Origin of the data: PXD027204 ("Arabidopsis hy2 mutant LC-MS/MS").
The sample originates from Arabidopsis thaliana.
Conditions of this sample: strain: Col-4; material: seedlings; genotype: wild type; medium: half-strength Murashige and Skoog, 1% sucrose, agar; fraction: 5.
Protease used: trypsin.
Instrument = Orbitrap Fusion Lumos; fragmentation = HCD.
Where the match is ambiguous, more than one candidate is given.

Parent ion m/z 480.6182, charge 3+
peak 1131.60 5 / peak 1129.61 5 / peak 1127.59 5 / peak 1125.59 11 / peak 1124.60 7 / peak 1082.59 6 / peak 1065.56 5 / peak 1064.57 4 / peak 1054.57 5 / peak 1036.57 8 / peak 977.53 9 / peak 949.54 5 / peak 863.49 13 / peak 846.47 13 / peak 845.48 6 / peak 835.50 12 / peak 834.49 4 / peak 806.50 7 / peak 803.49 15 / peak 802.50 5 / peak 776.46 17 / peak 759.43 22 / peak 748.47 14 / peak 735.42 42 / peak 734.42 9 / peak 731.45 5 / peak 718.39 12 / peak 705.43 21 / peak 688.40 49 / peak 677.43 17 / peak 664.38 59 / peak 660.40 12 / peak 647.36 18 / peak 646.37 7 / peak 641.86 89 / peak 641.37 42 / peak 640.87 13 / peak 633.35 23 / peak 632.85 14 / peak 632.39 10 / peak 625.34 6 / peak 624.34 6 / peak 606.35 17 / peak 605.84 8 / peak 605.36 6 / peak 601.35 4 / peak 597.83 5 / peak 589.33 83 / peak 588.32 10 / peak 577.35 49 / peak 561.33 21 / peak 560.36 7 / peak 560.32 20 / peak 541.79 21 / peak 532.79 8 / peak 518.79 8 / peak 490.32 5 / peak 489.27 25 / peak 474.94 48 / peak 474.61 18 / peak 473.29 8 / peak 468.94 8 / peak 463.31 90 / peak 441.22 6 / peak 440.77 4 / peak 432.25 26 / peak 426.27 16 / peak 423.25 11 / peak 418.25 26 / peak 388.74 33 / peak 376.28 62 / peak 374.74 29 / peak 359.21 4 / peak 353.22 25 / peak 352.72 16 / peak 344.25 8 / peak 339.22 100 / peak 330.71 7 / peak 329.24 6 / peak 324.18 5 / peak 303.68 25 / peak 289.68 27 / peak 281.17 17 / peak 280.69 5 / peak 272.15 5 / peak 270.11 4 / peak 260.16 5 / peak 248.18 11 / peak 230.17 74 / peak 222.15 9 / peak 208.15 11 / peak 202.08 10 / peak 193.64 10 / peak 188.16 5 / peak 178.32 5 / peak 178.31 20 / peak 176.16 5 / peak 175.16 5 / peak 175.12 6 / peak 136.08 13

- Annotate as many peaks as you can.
  y1 +K(tmt) (376.28), y2 +S (463.31), y3 +N (577.35), y4 +S (664.38), y5 +A (735.42), y6 +V (834.49), y8 +GY (1054.57), b1(2+) +(tmt)-R (193.64), b2(2+) +G (222.15), b3 +Y (606.35), b3(2+) (303.68), b4 +V (705.43), b4(2+) (353.22), b5 +A (776.46), b5(2+) (388.74), b6 +S (863.49), b6(2+) (432.25), b7 +N (977.53), b7(2+) (489.27), b8 +S (1064.57), b8(2+) (532.79), y3-NH3 (560.32), y4-H2O (646.37), y4-NH3 (647.36), y4-NH3(2+) (324.18), y5-NH3 (718.39), y5-H2O(2+) (359.21), y8-H2O (1036.57), b2-NH3 (426.27), b3-NH3 (589.33), b4-NH3 (688.40), b5-NH3 (759.43), b6-H2O (845.48), b6-NH3 (846.47), b6-H2O(2+) (423.25), a4 (677.43), a5 (748.47), a6 (835.50), a7 (949.54), precursor-H2O(3+) (474.61), precursor-NH3(3+) (474.94), internal-SN (202.08), Imm-Y (136.08), whole tag (230.17), b8 13C (1065.56)

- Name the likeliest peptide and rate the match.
  (tmt)-RGYVASNSK(tmt)
Est. probability: 0.99
Runners-up: none close

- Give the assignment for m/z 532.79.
  That peak, m/z 532.79, is b8(2+): the first 8 residues (RGYVASNS), charge 2+.

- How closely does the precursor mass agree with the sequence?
  The calculated m/z is 480.6172, so the error is +2.1 ppm.

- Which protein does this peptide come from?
  Elongation factor 1-alpha 1 (A1, P0DH99), residues 310 to 318 (not unique: other genes encoding it, 6).

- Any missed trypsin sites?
  1, after R1.